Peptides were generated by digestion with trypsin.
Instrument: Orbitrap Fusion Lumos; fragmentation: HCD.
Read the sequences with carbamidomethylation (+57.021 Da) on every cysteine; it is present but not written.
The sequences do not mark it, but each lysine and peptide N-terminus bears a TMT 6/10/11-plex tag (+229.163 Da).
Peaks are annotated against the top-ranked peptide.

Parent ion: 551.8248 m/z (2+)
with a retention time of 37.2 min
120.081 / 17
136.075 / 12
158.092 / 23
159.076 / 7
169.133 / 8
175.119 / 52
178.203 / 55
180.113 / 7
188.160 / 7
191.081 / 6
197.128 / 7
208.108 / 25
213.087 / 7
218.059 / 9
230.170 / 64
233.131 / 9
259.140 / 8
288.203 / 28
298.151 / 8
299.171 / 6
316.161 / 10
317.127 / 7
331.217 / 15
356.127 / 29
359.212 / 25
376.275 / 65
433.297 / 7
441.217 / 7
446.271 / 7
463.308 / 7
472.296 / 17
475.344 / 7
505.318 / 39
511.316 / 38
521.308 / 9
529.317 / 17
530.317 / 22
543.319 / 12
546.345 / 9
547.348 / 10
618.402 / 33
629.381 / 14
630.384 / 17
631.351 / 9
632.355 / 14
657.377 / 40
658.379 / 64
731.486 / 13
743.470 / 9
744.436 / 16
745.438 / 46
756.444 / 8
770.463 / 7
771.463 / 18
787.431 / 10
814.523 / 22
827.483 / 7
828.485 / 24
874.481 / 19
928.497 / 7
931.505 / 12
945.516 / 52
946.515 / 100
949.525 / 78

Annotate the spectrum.
| m/z | ion |
|---|---|
| 175.119 | y1+ +R |
| 446.271 | y4+ +IGT |
| 631.351 | y6+ +GQ |
| 744.436 | y7+ +L |
| 359.212 | b1+ +E |
| 472.296 | b2+ +L |
| 529.317 | b3+ +G |
| 657.377 | b4+ +Q |
| 770.463 | b5+ +I |
| 827.483 | b6+ +G |
| 158.092 | y1-NH3+ |
| 259.140 | y2-NH3+ |
| 316.161 | y3-NH3+ |
| 331.217 | a1+ |
| 629.381 | a4+ |
| 299.171 | int(LGQ) |
| 230.170 | intact tag |

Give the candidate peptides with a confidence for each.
{"ELGQIGTR": "99%"}

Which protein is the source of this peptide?
Lipid droplet-regulating VLDL assembly factor AUP1 (Aup1, P70295), residues 251 to 258.

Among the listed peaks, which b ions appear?
b1, b2, b3, b4, b5 and b6.

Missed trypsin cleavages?
Missed sites: 0.

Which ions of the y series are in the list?
y1, y4, y6 and y7.